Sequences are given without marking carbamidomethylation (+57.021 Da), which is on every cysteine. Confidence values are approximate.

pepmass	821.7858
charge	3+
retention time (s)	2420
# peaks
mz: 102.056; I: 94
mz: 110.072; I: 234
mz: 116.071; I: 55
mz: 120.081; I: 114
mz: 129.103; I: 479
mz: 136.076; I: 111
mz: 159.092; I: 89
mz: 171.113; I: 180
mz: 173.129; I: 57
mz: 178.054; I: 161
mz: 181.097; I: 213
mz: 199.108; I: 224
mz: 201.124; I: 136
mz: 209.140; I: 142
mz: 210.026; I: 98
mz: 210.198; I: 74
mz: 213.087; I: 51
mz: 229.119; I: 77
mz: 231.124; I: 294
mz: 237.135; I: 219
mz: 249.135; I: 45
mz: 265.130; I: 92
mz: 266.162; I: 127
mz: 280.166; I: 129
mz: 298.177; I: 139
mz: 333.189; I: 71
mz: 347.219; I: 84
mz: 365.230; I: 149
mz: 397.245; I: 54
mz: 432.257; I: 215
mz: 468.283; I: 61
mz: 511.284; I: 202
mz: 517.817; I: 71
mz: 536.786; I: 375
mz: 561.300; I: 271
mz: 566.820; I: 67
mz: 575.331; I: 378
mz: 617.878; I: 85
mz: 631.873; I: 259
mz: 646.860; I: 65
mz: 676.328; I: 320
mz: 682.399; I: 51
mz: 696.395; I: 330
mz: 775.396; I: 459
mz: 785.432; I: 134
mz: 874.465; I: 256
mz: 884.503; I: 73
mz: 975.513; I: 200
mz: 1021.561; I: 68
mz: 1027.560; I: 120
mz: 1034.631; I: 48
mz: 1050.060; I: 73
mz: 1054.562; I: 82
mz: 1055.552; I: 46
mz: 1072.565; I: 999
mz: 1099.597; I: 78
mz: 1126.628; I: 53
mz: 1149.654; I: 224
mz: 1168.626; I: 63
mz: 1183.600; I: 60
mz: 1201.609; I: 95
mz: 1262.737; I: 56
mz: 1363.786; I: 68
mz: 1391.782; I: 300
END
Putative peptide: KHVPRAVFVDLEPTVVDEVRTG (0.99)
PTMs: none
Calculated mass: 2462.3282 Da
Precursor mass error: +3.0 ppm
Bonds covered: 14 of 21
Observed mass: 2462.336 Da
Peptide ends: one end was not made by the enzyme
Labelled peaks: 102.056: immonium E, 110.072: immonium H, 120.081: immonium F, 171.113: int(AV), 173.129: int(TV-CO), 181.097: int(PT-H2O), 199.108: int(PT), 201.124: int(TV), 209.140: int(HV-CO), 229.119: int(DL), 237.135: int(HV), 249.135: b2-NH3+, 266.162: b2+, 280.166: int(PTV-H2O), 298.177: int(PTV), 333.189: y3+, 347.219: b3-H2O+, 365.230: b3+, 397.245: int(PTVV), 432.257: y4+, 468.283: b8++, 517.817: b9++, 536.786: y10++, 561.300: y5+, 566.820: b10-NH3++, 575.331: b10++, 631.873: b11++, 676.328: y6+, 696.395: b12++, 775.396: y7+, 874.465: y8+, 975.513: y9+, 1034.631: b9+, 1050.060: y19++, 1054.562: y10-H2O+, 1072.565: y10+, 1099.597: y20++, 1149.654: b10+, 1183.600: y11-H2O+, 1201.609: y11+, 1262.737: b11+, 1363.786: a12+, 1391.782: b12+

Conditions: Species of origin: Macrostomum lignano. Sample details: strain: DV1; material: tail tissue; extract: deglycosylated. enzyme=Lys-N. How were the spectra acquired? On Q Exactive, using HCD.